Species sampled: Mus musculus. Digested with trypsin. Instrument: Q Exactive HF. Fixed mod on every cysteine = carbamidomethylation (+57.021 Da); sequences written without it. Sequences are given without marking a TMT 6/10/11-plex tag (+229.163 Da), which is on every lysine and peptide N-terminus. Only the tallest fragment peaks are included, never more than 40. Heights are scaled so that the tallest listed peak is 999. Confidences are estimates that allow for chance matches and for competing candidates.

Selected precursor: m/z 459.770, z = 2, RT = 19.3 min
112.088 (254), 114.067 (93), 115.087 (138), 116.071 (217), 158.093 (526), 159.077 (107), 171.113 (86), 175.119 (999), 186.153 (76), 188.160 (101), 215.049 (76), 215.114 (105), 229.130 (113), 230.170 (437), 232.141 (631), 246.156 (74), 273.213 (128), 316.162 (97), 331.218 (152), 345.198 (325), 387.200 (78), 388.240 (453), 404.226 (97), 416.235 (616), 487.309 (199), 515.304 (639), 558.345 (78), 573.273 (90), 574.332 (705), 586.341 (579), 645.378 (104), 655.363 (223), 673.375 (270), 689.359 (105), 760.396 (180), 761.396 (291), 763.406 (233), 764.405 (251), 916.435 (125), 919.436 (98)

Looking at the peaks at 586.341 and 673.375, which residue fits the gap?
A gap of 87.034 fits serine (S), residue mass 87.032.

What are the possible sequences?
DAVASAR
Certainty: highly likely

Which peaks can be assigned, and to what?
imm. R-NH3 (112.088), y1-NH3 (158.093), int(AS) (159.077), int(AV) (171.113), y1 (175.119), y2-NH3 (229.130), tag ion (230.170), y2 (246.156), y3-NH3 (316.162), b1 (345.198), y4-NH3 (387.200), a2 (388.240), y4 (404.226), b2 (416.235), a3 (487.309), b3 (515.304), a4 (558.345), y6 (574.332), b4 (586.341), a5 (645.378), b5-H2O (655.363), b5 (673.375)

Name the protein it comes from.
Obscurin (Obscn, A2AAJ9), residues 5456 to 5462.